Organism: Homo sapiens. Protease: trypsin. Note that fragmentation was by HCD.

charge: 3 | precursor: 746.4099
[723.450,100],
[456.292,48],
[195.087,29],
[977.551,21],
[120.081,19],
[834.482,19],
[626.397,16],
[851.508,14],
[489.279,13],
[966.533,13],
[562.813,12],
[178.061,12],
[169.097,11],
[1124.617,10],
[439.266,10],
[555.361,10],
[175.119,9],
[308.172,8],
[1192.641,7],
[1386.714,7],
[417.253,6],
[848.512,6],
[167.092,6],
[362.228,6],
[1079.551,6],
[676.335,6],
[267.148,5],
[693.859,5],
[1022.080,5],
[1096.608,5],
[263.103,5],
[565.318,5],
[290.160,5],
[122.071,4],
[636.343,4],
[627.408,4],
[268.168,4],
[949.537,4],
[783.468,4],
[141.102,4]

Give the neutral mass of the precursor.
From (m/z − 1.00728) × 3 we get 2236.208 Da.

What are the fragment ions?
175.12	y1 +R
456.29	y4 +PLA
555.36	y5 +V
626.40	y6 +A
723.45	y7 +P
362.23	y7 2+
851.51	y8 +Q
966.53	y9 +D
1022.08	y18 2+
195.09	b2 +GH
308.17	b3 +L
565.32	b5 +TR
848.51	b8 +LGL
977.55	b9 +E
489.28	b9 2+
1124.62	b10 +F
562.81	b10 2+
636.34	b11 2+ +F
1386.71	b12 +D
693.86	b12 2+
439.27	y4-NH3
834.48	y8-NH3
290.16	b3-H2O
167.09	a2
141.10	int. PA-CO
169.10	int. PA
263.10	int. FD
268.17	int. PAV
120.08	F immonium

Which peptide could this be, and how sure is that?
1. GHLTRLGLEFFDQPAVPLAR (99%)

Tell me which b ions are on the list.
b2, b3, b5, b8, b9, b10, b11 and b12.